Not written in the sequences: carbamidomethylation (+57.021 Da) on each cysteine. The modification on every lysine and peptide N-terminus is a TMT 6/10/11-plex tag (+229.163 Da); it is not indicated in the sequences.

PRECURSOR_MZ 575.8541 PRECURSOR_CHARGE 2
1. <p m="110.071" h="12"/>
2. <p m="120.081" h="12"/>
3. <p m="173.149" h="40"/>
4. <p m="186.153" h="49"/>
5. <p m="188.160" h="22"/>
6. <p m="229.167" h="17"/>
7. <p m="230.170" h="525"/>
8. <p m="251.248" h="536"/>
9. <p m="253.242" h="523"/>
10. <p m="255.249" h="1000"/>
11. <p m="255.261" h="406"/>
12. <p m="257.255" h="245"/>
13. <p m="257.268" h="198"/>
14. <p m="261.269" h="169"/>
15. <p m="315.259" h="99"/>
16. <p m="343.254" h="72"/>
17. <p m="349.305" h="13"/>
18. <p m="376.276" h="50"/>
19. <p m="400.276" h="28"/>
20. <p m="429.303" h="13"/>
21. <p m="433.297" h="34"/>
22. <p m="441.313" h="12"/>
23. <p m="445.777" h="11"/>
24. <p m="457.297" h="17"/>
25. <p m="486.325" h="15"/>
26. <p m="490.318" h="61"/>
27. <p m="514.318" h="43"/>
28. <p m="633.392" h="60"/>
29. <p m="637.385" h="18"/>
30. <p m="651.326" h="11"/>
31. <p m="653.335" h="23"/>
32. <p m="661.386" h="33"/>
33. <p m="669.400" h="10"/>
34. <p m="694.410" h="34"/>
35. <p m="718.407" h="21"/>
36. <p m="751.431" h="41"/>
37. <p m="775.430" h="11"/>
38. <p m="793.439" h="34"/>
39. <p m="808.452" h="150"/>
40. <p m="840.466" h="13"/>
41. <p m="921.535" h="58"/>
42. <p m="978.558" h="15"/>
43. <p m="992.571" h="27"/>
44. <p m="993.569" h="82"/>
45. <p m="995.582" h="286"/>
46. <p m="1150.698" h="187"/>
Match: LGGGFGGK
Match confidence: 0.90
Not ruled out: none found
Modifications: only the fixed ones
Calculated mass: 1149.6912 Da
Error: +2.1 ppm
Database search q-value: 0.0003
Precursor neutral mass: 1149.694 Da
Fragment matches:
  230.170 whole tag
  1150.698 precursor
  808.452 y7
  315.259 a1
  343.254 b1
  490.318 y3
  633.392 a5
  376.276 y1
  514.318 b4
  751.431 y6
  433.297 y2
  694.410 y5
  661.386 b5
  400.276 b2
  718.407 b6
  637.385 y4
  457.297 b3
  486.325 a4
  429.303 a3
  120.081 Imm-F
  775.430 b7

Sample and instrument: Origin (species): Cyprinodon variegatus. The sample: run type: fraction series; material: liver; sex: male; TMT mix: 5 ethinyl estradiol 100 ng/L pools and 5 solvent control (DMSO) pools; time: 7 days exposure. The digesting enzyme was trypsin. Run on LTQ Orbitrap Elite.